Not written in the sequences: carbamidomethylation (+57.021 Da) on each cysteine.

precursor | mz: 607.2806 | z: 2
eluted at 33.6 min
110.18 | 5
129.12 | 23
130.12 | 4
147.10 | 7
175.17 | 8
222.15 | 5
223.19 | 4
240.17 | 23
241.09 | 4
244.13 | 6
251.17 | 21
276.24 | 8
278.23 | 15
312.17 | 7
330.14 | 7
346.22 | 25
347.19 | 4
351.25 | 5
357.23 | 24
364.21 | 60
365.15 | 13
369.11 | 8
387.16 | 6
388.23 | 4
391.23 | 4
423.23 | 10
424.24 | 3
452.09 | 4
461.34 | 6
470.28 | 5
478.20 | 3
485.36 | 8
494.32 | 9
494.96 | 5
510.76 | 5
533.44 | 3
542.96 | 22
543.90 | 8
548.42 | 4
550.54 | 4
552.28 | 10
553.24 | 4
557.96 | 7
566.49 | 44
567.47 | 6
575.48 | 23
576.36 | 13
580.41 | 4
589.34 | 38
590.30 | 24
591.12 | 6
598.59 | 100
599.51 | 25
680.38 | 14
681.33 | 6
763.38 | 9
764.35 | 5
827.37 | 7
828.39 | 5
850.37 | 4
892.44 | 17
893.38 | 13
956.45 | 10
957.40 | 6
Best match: EKEM[Oxidation]QEFTR
Estimated probability: 99%
Mods: oxidation on M4
Formula: C50H80N14O19S
Calculated monoisotopic mass: 1212.5445 Da
Error: +1.8 ppm
Cleavages seen: 8 of 8
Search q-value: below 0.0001
Neutral mass: 1212.547 Da
Order taken from the database: none
Explained peaks:
* 175.17 = y1 +R
* 276.24 = y2 +T
* 423.23 = y3 +F
* 552.28 = y4 +E
* 680.38 = y5 +Q
* 827.37 = y6 +M[Oxidation]
* 956.45 = y7 +E
* 542.96 = y8^2 +K
* 387.16 = b3 +EKE
* 240.17 = b2-H2O
* 369.11 = b3-H2O
* 763.38 = a6
* 598.59 = precursor-H2O^2
* 424.24 = y3 13C
* 553.24 = y4 13C
* 681.33 = y5 13C
* 828.39 = y6 13C
* 957.40 = y7 13C

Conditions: The peptides come from proteins digested with trypsin. Fragmentation = HCD. Expect fragment mass errors of up to 0.5 m/z.